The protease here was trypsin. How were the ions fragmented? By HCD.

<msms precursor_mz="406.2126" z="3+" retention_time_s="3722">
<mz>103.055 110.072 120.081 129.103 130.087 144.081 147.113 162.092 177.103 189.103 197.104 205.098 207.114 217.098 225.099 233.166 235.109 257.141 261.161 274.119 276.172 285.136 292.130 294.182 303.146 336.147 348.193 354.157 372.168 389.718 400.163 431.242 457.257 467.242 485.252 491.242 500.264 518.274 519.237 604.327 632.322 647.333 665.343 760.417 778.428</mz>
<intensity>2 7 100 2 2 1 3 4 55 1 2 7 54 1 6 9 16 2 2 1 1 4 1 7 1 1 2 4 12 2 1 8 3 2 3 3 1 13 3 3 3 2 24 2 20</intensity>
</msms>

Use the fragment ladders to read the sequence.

Given a precursor m/z of 406.2126 and a charge of 3+, the neutral mass equals 1215.616 Da.

y-ion ladder, read starting at the C-terminus, from H2O plus a proton (19.018):
y1 147.113: +128.095 = K
y2 294.182: +147.069 = F
y3 431.242: +137.060 = H
y4 518.274: +87.032 = S
y5 665.343: +147.069 = F
y6 778.428: +113.085 = L/I
Difference between MH+ and the last y ion: 438.20 = an unassigned stretch

b ladder as read from the N-terminus, with a proton (1.007) as the base:
b2 205.098: +204.091 = tentatively F + G, order unknown
b3 292.130: +87.032 = S

Across the two ladders, b 292.130 to the complement of y 778.428: 147.07 = F

Result: <gap 204.091>SFLFSHFK, incomplete where a mass is shown. L is written for L/I.

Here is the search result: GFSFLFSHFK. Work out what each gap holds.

204.091: GF, 204.090 by calculation
Calculated mass 1215.608 Da; observed 1215.616 Da.

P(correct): 99%
Interpreted peaks:
110.072 → immonium H
120.081 → immonium F
129.103 → y1-H2O+
130.087 → y1-NH3+
147.113 → y1+
177.103 → a2+
197.104 → internal SH-CO
205.098 → b2+
207.114 → internal FS-CO
217.098 → internal FS-H2O
225.099 → internal SH
233.166 → internal FL-CO
235.109 → internal FS
257.141 → internal HF-CO
261.161 → internal FL
274.119 → b3-H2O+
276.172 → y2-H2O+
285.136 → internal HF
292.130 → b3+
294.182 → y2+
348.193 → internal SFL
354.157 → internal FSH-H2O
372.168 → internal FSH
389.718 → y6++
431.242 → y3+
485.252 → internal LFSH
500.264 → y4-H2O+
518.274 → y4+
519.237 → internal FSHF
647.333 → y5-H2O+
665.343 → y5+
760.417 → y6-H2O+
778.428 → y6+